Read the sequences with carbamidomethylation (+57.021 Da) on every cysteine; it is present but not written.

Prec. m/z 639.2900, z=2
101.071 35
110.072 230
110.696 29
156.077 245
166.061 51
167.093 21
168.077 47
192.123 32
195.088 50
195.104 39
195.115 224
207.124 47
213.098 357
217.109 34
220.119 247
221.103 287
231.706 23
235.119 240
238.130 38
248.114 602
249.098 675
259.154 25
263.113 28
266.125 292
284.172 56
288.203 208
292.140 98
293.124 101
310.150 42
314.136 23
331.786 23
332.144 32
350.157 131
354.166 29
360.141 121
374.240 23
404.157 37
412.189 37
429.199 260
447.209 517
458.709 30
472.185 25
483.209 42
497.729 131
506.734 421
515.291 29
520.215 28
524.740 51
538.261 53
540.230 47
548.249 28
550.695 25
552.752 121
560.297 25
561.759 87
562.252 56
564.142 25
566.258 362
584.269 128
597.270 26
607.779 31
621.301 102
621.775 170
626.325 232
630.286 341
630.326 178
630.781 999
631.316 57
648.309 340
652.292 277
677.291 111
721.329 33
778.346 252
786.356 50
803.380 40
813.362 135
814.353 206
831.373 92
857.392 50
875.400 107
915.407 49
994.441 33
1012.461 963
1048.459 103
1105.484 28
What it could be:
1. QHPHGHHPHGH	90%
PTMs: none | Error: -4.4 ppm | Matched intensity: 68% | Cleavages seen: 9 of 10 | Protein: Histidine-rich glycoprotein (HRG, P04196) | Location: 379-389 | Species: Homo sapiens | Observed mass: 1276.565 Da
Identified fragments: 156.077 [y1] | 213.098 [y2] | 350.157 [y3] | 447.209 [y4] | 584.269 [y5] | 721.329 [y6] | 778.346 [y7] | 915.407 [y8] | 1012.461 [y9] | 506.734 [y9 2+] | 266.125 [b2] | 831.373 [b7] | 561.759 [b10 2+] | 195.088 [y2-H2O] | 332.144 [y3-H2O] | 429.199 [y4-H2O] | 248.114 [b2-H2O] | 249.098 [b2-NH3] | 483.209 [b4-NH3] | 540.230 [b5-NH3] | 677.291 [b6-NH3] | 813.362 [b7-H2O] | 814.353 [b7-NH3] | 1048.459 [b9-NH3] | 1105.484 [b10-NH3] | 552.752 [b10-H2O 2+] | 101.071 [a1] | 238.130 [a2] | 803.380 [a7] | 630.286 [p-H2O 2+] | 630.781 [p-NH3 2+] | 207.124 [internal-HP-CO] | 235.119 [internal-HP] | 292.140 [internal-PHG] | 566.258 [internal-PHGHH] | 110.072 [immonium H]

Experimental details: Source organism: Homo sapiens. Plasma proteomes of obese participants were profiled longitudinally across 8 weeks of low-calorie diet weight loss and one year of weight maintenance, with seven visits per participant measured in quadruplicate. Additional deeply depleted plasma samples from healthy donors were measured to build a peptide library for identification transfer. The peptide ions were fragmented by HCD.